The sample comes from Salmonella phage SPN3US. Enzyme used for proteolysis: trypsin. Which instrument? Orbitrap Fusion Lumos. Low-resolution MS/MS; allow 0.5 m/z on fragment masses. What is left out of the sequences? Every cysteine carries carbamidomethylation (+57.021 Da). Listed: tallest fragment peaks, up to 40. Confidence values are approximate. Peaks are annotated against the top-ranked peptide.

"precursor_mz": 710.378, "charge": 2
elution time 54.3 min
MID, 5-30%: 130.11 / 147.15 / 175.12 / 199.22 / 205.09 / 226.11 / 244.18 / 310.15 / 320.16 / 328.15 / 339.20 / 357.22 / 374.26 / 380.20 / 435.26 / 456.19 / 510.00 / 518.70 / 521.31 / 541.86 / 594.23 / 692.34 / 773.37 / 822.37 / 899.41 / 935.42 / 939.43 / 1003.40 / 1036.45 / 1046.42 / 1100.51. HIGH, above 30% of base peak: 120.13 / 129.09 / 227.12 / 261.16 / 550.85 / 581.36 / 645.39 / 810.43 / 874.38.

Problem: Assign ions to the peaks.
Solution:
y1	147.15
y2	261.16
y3	374.26
y4	521.31
y7	822.37
y8	935.42
b2	244.18
b3	357.22
b6(2+)	328.15
b8	899.41
b9	1046.42
y1-18	129.09
b2-18	226.11
b2-17	227.12
b3-18	339.20
b5-17	581.36
immonium F	120.13

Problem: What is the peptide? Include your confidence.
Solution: KDIQLGEDFINK [high, 99%]

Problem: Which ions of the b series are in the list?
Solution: b2, b3, b6, b8 and b9.

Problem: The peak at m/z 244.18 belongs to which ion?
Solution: Peak m/z 244.18 -> b2: the first 2 residues (KD), charge 1+.

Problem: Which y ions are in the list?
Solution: y1, y2, y3, y4, y7 and y8.

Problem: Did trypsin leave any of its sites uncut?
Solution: The sequence shows 1: after K1.